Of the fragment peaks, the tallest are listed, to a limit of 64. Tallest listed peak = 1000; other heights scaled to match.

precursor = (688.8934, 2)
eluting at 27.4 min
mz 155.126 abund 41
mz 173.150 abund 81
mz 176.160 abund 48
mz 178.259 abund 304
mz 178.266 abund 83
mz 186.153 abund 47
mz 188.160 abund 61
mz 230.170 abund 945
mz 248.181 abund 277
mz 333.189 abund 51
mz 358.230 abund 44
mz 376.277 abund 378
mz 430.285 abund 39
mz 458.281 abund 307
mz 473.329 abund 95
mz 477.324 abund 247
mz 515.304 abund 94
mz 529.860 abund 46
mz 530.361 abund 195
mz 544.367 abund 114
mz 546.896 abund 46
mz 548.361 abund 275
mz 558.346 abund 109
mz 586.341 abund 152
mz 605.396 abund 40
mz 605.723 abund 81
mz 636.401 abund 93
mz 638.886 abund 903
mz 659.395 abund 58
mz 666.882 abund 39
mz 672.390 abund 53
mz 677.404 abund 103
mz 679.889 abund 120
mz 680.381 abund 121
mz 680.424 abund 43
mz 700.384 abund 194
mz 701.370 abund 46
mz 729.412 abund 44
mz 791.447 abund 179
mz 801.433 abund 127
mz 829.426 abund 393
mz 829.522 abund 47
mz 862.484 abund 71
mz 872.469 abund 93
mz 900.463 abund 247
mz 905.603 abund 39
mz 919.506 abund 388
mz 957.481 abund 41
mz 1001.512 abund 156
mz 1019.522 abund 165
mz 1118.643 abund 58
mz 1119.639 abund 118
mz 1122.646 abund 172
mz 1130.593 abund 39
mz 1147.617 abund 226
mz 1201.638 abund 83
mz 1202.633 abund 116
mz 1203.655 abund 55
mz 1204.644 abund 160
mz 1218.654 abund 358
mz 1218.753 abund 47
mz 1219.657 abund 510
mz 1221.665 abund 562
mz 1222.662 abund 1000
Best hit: (+229.16)-K(+100.02)GANEATK(+229.16) - probable
Calculated mass: 1375.7713 Da
Precursor mass error: +0.7 ppm
Intensity explained: 42%
Backbone bonds with an ion: 7 of 7
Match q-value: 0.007
Measured neutral mass: 1375.772 Da
Fragment annotation: 230.170 -> tag ion | 376.277 -> y1 | 430.285 -> a1 | 458.281 -> b1 | 477.324 -> y2 | 515.304 -> b2 | 548.361 -> y3 | 558.346 -> a3 | 586.341 -> b3 | 659.395 -> y4-H2O | 672.390 -> a4 | 677.404 -> y4 | 679.889 -> p-H2O^2 | 680.381 -> p-NH3^2 | 700.384 -> b4 | 791.447 -> y5 | 801.433 -> a5 | 829.426 -> b5 | 862.484 -> y6 | 872.469 -> a6 | 900.463 -> b6 | 919.506 -> y7 | 1001.512 -> b7

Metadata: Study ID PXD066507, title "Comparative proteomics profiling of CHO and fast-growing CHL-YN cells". The sample comes from Cricetulus griseus. Sample conditions: tmt channels: CHO-K1-IgG cells, CHL-YN-IgG cells, lung tissue (triplicates); fraction: 24. The sample was digested using trypsin. Precursors were fragmented using HCD; instrument: Orbitrap Fusion Lumos.